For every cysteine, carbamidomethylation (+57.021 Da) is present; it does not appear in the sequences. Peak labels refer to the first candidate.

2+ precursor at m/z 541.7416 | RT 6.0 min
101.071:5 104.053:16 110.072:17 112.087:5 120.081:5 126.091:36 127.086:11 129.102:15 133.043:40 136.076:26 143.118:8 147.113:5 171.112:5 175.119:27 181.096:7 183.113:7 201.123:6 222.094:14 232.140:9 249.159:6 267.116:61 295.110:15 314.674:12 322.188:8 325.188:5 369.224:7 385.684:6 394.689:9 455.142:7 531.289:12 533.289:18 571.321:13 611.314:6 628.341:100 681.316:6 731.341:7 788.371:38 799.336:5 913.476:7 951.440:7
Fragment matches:
175.119 y1+ +R
531.289 y4+ +GK[Acetyl]E
628.341 y5+ +P
314.674 y5++
788.371 y6+ +C
394.689 y6++
951.440 y7+ +Y
295.110 b2+ +MY
455.142 b3+ +C
611.314 y5-NH3+
385.684 y6-H2O++
267.116 a2+
325.188 int PGK[Acetyl]
104.053 imm. M
112.087 imm. R-NH3
126.091 imm. K(ac)-NH3
133.043 imm. C(cam)
136.076 imm. Y
143.118 imm. K(ac)
Leading candidate: MYCPGK[Acetyl]ER
Conf.: firm
Formula: C45H71N13O14S2
Explained intensity: 70%
Bond coverage: 5 of 7
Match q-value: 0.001
Protein match: Radical SAM protein (SCO6148, Q9ZBU0)
Protein positions: 297-304
Stretches of unproven order: G5-E7

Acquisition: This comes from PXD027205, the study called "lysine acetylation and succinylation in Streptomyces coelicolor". Sample: Streptomyces coelicolor. Recorded for this sample: strain: M145; material: mycelium cells; medium: TSB with 50 mM glucose; time: log phase, 2 days. Digestion of the proteins employed trypsin. Fragmentation: HCD; instrument: Q Exactive HF-X.